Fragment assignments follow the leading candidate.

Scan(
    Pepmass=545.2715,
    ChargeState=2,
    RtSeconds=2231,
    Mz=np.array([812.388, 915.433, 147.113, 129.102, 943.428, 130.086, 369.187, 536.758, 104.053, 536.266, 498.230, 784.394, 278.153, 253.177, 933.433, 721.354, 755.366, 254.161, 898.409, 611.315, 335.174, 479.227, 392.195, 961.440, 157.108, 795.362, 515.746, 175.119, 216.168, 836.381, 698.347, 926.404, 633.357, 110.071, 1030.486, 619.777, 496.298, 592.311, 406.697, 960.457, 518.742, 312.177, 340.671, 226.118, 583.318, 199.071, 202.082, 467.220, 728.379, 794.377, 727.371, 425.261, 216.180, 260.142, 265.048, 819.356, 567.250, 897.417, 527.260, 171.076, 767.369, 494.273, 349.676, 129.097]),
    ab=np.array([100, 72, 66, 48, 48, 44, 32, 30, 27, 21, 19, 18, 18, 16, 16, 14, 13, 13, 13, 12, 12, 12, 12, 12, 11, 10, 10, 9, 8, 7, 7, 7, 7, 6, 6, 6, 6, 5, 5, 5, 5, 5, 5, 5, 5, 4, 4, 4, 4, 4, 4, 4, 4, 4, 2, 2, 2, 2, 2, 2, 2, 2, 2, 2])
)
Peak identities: 147.113 -> y1, 278.153 -> y2, 335.174 -> y3, 392.195 -> y4, 479.227 -> y5, 592.311 -> y6, 721.354 -> y7, 836.381 -> y8, 933.433 -> y9, 467.220 -> y9++, 254.161 -> b2, 369.187 -> b3, 498.230 -> b4, 611.315 -> b5, 698.347 -> b6, 349.676 -> b6++, 755.366 -> b7, 812.388 -> b8, 406.697 -> b8++, 943.428 -> b9, 129.102 -> y1-H2O, 130.086 -> y1-NH3, 260.142 -> y2-H2O, 819.356 -> y8-NH3, 340.671 -> b6-H2O++, 794.377 -> b8-H2O, 795.362 -> b8-NH3, 926.404 -> b9-NH3, 583.318 -> a5, 727.371 -> a7, 784.394 -> a8, 915.433 -> a9, 536.266 -> p-H2O++, 536.758 -> p-NH3++, 202.082 -> int SGG, 104.053 -> imm(M)
Proposed sequence: RPDEISGGMK (99%)
Error: +0.0 ppm
Measured neutral mass: 1088.528 Da

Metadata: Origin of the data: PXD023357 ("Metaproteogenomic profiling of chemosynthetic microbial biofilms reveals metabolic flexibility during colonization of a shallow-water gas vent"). Recorded for this sample: organism: microbial mat metagenome (Epsilon- and Gammaproteobacteria); material: filamentous microbial biofilm; setting: shallow-water marine gas vent, about 3 m depth; extract: total protein, Laemmli buffer and urea, in-gel trypsin digest; method: label-free nanoLC-MS/MS, C18, Q Exactive HF, data-dependent acquisition. The digestion used trypsin.